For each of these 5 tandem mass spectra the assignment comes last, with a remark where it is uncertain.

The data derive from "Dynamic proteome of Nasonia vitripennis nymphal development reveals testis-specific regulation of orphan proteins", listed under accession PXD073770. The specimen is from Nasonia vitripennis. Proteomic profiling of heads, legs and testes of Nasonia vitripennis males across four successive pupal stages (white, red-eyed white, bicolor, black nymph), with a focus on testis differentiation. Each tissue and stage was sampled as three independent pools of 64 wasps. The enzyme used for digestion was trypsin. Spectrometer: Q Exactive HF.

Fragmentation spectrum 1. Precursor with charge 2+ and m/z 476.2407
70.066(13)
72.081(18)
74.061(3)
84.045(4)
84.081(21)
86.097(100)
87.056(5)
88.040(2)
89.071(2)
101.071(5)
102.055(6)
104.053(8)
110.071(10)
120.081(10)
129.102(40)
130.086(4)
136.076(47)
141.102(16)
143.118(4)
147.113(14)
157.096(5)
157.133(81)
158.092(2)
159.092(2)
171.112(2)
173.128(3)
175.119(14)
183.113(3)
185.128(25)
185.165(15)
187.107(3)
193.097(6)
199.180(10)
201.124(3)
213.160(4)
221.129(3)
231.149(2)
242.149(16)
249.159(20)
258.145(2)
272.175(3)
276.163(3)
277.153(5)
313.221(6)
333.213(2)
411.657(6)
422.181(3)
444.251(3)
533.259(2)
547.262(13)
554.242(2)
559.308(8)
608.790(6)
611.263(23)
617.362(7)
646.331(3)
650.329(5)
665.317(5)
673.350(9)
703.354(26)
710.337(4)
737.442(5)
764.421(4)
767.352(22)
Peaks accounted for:
- 175.12: y1 +R
- 276.16: y2 +T
- 554.24: y4 +M[+15.9949]M
- 611.26: y5 +G
- 710.34: y6 +V
- 767.35: y7 +G
- 185.13: b2 +AI
- 242.15: b3 +G
- 158.09: y1-NH3
- 547.26: y5-CH4SO
- 646.33: y6-CH4SO
- 703.35: y7-CH4SO
- 157.13: a2
- 129.10: internal GV-CO
- 143.12: internal IG-CO
- 157.10: internal GV
- 171.11: internal IG
- 72.08: imm. V
- 74.06: imm. T
- 86.10: imm. L/I
- 104.05: imm. M
Peptide call: AIGVGM[+15.9949]MTR (0.60); alternatively AIGVGMM[+15.9949]TR (0.35)
The doubt is over which residue is modified.
Taxon: Nasonia vitripennis

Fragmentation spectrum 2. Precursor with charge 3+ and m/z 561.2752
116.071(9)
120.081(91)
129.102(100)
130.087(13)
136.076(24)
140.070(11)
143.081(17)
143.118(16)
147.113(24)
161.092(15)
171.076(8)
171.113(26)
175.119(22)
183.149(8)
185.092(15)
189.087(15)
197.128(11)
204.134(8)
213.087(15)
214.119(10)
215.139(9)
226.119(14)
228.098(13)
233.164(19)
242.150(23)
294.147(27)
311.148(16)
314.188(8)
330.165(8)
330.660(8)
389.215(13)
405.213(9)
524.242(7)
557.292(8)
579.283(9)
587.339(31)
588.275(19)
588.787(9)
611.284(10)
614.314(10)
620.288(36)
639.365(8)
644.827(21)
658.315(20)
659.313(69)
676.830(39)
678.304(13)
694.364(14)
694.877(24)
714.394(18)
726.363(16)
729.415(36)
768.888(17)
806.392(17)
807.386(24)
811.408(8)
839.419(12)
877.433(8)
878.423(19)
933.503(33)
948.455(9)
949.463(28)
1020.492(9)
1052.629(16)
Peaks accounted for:
- 147.11: y1 +K
- 294.15: y2 +M[+15.9949]
- 524.24: y4 +TE
- 311.15: y5(2+) +P
- 678.30: y6 +G
- 620.29: y10(2+)
- 676.83: y11(2+) +I
- 726.36: y12(2+) +V
- 330.17: b3 +ETV
- 129.10: y1-H2O
- 130.09: y1-NH3
- 557.29: y5-CH4SO
- 614.31: y6-CH4SO
- 611.28: y10-H2O(2+)
- 644.83: y11-CH4SO(2+)
- 694.36: y12-CH4SO(2+)
- 213.09: b2-H2O
- 839.42: b7-H2O
- 120.08: imm. F
Peptide call: ETVIEREFGPTEM[+15.9949]K (0.99)
Monoisotopic mass: 1680.8029 Da; Precursor error: +0.5 ppm; Bond coverage: 8 of 13; Taxon: Nasonia vitripennis

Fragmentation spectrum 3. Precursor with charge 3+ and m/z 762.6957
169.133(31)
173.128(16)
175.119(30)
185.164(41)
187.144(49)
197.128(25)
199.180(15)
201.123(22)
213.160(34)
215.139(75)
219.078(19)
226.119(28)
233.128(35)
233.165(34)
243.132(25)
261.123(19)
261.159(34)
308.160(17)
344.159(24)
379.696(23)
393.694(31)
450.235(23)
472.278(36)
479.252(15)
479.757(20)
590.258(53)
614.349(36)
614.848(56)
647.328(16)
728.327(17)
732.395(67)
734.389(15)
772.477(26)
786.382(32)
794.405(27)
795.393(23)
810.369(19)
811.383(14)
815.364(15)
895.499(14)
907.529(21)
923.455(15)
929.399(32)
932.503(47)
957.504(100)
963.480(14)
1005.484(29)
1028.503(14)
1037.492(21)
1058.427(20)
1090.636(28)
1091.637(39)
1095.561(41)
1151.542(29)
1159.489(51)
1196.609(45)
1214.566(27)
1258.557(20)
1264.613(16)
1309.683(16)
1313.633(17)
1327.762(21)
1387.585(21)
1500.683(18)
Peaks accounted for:
- 728.33: y6
- 815.36: y7 +S
- 929.40: y8 +N
- 1159.49: y10 +TE
- 1258.56: y11 +V
- 1387.59: y12 +E
- 1500.68: y13 +I
- 219.08: b2 +M[+15.9949]A
- 590.26: b6
- 786.38: b8 +PV
- 1028.50: b10 +IE
- 261.12: y2-NH3
- 226.12: b3-CH4SO
Peptide call: M[+15.9949]AASVNPVIEVTENSGEYTMK (0.99)
Monoisotopic mass: 2285.0555 Da; Precursor error: +4.2 ppm; Bond coverage: 9 of 20; Taxon: Nasonia vitripennis

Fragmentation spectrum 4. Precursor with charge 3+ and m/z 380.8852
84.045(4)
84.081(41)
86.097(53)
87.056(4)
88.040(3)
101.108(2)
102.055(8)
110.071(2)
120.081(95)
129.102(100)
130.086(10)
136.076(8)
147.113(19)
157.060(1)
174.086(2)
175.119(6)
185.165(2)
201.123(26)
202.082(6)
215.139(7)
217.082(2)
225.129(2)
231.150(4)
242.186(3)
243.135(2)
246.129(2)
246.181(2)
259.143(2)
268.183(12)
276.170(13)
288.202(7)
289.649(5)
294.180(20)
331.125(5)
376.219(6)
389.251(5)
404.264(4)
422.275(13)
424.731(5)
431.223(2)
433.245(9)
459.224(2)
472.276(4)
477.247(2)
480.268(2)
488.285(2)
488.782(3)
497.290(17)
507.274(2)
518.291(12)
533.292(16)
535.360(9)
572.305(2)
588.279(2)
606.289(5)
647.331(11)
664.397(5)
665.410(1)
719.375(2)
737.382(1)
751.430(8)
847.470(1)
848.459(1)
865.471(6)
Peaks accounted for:
- 147.11: y1 +K
- 294.18: y2 +F
- 422.28: y3 +K
- 535.36: y4 +I
- 268.18: y4(2+)
- 664.40: y5 +E
- 751.43: y6 +S
- 376.22: y6(2+)
- 865.47: y7 +N
- 433.25: y7(2+)
- 497.29: y8(2+) +K
- 276.17: b2 +FK
- 477.25: b4 +NS
- 606.29: b5 +E
- 719.38: b6 +I
- 847.47: b7 +K
- 129.10: y1-H2O
- 130.09: y1-NH3
- 404.26: y3-H2O
- 848.46: y7-NH3
- 424.73: y7-NH3(2+)
- 488.29: y8-H2O(2+)
- 488.78: y8-NH3(2+)
- 259.14: b2-NH3
- 588.28: b5-H2O
- 174.09: internal NS-CO
- 202.08: internal NS
- 215.14: internal EI-CO
- 217.08: internal SE
- 242.19: internal IK
- 243.14: internal EI
- 331.13: internal NSE
- 389.25: internal IKF
- 84.05: imm. E-H2O
- 84.08: imm. K-NH3
- 86.10: imm. L/I
- 87.06: imm. N
- 101.11: imm. K
- 102.06: imm. E
- 120.08: imm. F
Peptide call: FKNSEIKFK (0.99)
Monoisotopic mass: 1139.6339 Da; Precursor error: -0.1 ppm; Bond coverage: 8 of 8; Taxon: Nasonia vitripennis

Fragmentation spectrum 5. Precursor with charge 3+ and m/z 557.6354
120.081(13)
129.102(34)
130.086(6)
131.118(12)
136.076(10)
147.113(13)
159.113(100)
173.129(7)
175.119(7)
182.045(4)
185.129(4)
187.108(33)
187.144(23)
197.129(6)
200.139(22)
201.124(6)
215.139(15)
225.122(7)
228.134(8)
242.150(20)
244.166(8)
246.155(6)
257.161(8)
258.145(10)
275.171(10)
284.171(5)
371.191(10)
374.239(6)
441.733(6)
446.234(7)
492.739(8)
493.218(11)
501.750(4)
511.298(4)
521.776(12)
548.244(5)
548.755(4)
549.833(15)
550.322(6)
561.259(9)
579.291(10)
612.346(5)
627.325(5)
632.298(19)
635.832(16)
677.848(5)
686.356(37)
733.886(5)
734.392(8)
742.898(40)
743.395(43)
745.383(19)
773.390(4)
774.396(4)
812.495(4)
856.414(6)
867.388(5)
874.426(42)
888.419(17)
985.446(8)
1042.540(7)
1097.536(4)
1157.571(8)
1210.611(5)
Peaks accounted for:
- 147.11: y1 +K
- 275.17: y2 +Q
- 374.24: y3 +V
- 511.30: y4 +H
- 612.35: y5 +T
- 1042.54: y9
- 521.78: y9(2+)
- 1157.57: y10 +D
- 579.29: y10(2+)
- 635.83: y11(2+) +L
- 686.36: y12(2+) +T
- 742.90: y13(2+) +I
- 187.11: b2 +SV
- 129.10: y1-H2O
- 130.09: y1-NH3
- 257.16: y2-H2O
- 258.15: y2-NH3
- 677.85: y12-NH3(2+)
- 733.89: y13-H2O(2+)
- 159.11: a2
- 187.14: internal IT-CO
- 197.13: internal IT-H2O
- 200.14: internal VQ-CO
- 215.14: internal IT
- 228.13: internal VQ
- 734.39: y13-H2O(2+) iso1
- 743.40: y13(2+) iso1
Peptide call: SVITLDGNKMTHVQK (0.99)
Monoisotopic mass: 1669.8821 Da; Precursor error: +1.3 ppm; Bond coverage: 10 of 14; Taxon: Nasonia vitripennis
Likely co-fragmented peptide: LQELADAEAR (2+, m/z 558.29): y1 175.12, b2 242.15, y2 246.16, b3 371.19, y4 446.23, y5 561.26, y6 632.30, y7 745.38, y8 874.43